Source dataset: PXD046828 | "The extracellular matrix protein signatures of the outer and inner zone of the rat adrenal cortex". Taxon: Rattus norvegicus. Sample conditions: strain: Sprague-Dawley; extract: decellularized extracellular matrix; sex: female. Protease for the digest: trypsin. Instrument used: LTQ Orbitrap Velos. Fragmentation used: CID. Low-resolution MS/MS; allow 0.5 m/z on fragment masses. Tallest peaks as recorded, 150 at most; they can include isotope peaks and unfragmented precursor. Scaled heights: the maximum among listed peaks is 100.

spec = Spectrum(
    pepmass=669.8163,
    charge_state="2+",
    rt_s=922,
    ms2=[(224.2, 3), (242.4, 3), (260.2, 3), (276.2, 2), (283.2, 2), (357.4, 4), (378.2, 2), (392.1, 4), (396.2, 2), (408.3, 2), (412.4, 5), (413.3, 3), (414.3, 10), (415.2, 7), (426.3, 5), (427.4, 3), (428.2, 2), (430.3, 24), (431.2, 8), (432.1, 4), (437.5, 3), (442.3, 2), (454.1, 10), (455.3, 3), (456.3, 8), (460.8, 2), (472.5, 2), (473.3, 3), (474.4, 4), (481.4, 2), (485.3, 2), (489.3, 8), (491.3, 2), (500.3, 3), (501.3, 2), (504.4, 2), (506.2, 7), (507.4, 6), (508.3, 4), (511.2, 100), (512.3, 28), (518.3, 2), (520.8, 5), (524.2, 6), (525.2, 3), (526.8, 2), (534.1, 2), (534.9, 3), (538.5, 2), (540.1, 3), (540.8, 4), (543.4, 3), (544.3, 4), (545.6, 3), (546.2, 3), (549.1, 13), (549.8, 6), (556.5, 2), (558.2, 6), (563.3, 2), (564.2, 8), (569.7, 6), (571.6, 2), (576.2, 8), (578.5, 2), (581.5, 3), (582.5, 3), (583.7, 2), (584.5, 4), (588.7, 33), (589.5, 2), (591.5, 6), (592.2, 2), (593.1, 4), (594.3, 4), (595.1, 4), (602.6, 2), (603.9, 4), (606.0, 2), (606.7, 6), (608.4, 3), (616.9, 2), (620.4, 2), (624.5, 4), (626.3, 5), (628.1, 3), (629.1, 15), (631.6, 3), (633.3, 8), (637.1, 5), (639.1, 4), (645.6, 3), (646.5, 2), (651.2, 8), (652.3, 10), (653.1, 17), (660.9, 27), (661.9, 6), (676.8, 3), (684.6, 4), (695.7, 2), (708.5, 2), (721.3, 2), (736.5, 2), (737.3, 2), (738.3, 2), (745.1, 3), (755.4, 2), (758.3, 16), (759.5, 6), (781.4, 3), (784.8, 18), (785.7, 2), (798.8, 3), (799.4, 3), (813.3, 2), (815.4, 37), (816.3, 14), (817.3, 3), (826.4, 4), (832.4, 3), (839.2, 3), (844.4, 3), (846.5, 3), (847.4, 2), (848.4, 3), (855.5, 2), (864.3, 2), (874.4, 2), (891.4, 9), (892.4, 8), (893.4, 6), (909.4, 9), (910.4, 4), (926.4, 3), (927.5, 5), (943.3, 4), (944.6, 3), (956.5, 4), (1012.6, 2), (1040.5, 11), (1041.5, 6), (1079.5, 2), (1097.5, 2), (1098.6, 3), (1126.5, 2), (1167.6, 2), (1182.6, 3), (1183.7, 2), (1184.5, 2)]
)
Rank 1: GPSGPQGP[+15.9949]SGAP[+15.9949]GP[+15.9949]K (75%)
Fragment annotation:
| m/z | ion |
|---|---|
| 260.2 | y2 +P[+15.9949]K |
| 430.3 | y4 +P[+15.9949]G |
| 501.3 | y5 +A |
| 758.3 | y8 +P[+15.9949]SG |
| 815.4 | y9 +G |
| 1040.5 | y11 +PQ |
| 524.2 | b6 |
| 781.4 | b9 +GP[+15.9949]S |
| 909.4 | b11 +GA |
| 926.4 | y10-NH3 |
| 224.2 | b3-H2O |
| 378.2 | b5-H2O |
| 506.2 | b6-H2O |
| 564.2 | b7-NH3 |
| 891.4 | b11-H2O |
| 660.9 | prec-H2O²⁺ |
| 431.2 | y4 iso1 |
| 759.5 | y8 iso1 |
| 816.3 | y9 iso1 |
| 910.4 | b11 iso1 |
| 1041.5 | y11 iso1 |